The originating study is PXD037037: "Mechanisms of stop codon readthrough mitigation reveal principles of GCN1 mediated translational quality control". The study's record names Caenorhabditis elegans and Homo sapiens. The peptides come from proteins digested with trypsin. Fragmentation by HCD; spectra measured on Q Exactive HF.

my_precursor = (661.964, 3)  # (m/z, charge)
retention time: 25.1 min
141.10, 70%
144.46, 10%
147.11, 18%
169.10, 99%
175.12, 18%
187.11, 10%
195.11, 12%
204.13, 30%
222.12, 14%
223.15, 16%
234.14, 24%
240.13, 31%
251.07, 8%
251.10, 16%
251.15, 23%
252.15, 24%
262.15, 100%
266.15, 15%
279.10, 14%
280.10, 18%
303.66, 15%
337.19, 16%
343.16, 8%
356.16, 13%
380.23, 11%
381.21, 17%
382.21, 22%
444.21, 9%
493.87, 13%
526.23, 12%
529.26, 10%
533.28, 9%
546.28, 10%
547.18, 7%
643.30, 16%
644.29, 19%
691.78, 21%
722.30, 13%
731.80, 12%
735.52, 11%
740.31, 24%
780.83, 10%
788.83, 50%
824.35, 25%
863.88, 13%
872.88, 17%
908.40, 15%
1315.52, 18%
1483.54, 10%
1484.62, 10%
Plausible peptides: unknown
Measured neutral mass: 1982.870 Da